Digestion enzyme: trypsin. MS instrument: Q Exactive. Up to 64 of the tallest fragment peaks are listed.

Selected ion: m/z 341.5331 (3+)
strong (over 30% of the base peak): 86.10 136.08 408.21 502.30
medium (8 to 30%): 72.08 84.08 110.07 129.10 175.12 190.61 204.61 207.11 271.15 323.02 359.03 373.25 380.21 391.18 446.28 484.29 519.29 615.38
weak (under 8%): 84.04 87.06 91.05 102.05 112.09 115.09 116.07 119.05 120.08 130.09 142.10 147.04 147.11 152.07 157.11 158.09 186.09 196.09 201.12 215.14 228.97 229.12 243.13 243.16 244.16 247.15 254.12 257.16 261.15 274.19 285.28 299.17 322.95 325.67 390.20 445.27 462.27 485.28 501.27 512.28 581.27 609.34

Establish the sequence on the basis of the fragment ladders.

Charge 3+ and m/z 341.5331 put the neutral mass of the precursor at 1021.577 Da.

y ladder (C-terminus first), start = water + proton (19.018):
y1 175.12: +156.10 = R
y2 274.19: +99.07 = V
y3 373.25: +99.06 = V
y4 502.30: +129.05 = E
y5 615.38: +113.08 = L/I
Delta (MH+ - last y): 407.20 = an unread stretch

b series (read from the N-terminus; start 1.007, a proton):
b2 271.15: +270.14 = maybe N + R; order not shown
b3 408.21: +137.06 = H

The steps fix (270.14 Da)HLEVVR, where a mass stands for residues that they leave open. Leu and Ile weigh the same, so both are written L.

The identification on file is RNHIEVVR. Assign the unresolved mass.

270.14 Da is RN, whose residues add up to 270.144.
Whole peptide: calculated 1021.578 Da, measured 1021.577.

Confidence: 99%
Interpreted peaks: 175.12 (y1 +R), 274.19 (y2 +V), 373.25 (y3 +V), 502.30 (y4 +E), 615.38 (y5 +I), 271.15 (b2 +RN), 408.21 (b3 +H), 204.61 (b3++), 261.15 (b4++ +I), 325.67 (b5++ +E), 157.11 (y1-H2O), 158.09 (y1-NH3), 257.16 (y2-NH3), 484.29 (y4-H2O), 254.12 (b2-NH3), 390.20 (b3-H2O), 391.18 (b3-NH3), 196.09 (b3-NH3++), 243.16 (a2), 380.21 (a3), 201.12 (int. EV-CO), 215.14 (int. IE-CO), 229.12 (int. EV), 243.13 (int. IE), 72.08 (V immonium), 84.04 (E-H2O immonium), 86.10 (L/I immonium), 87.06 (N immonium), 102.05 (E immonium), 110.07 (H immonium), 112.09 (R-NH3 immonium)